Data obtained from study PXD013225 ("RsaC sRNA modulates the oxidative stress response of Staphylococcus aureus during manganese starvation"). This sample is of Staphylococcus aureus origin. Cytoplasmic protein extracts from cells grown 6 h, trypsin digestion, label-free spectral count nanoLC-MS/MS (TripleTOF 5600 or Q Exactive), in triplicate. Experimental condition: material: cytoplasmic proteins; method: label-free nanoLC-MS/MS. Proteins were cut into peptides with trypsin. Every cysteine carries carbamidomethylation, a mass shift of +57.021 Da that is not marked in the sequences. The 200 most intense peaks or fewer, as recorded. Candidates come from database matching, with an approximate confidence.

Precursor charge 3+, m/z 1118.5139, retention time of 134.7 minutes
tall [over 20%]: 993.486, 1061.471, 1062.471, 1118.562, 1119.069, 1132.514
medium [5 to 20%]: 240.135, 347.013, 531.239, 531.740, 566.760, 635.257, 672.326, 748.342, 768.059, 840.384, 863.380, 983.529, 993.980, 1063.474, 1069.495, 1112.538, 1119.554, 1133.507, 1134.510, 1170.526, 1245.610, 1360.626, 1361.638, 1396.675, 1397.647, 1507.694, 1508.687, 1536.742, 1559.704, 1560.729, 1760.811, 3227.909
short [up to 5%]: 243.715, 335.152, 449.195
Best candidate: LDEKGEPTLELNDDGGYFDLAPTDLGENCR
Chance of being right: 90%
Formula: C142H217N37O55S
Calculated mass: 3352.5041 Da
Precursor error: +4.7 ppm
Share of listed intensity explained: 60%
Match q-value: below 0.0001
Interpreted peaks: y2 (335.152); y3 (449.195); y9²⁺ (531.239); y9²⁺ M+1 (531.740); y10²⁺ (566.760); y5 (635.257); b6 (672.326); y6 (748.342); y7 (863.380); b9 (983.529); y9 (1061.471); y9 M+1 (1062.471); y9 M+2 (1063.474); b10 (1112.538); y10 (1132.514); y11 (1245.610); y12 (1360.626); y12 M+1 (1361.638); y13 (1507.694); y13 M+1 (1508.687)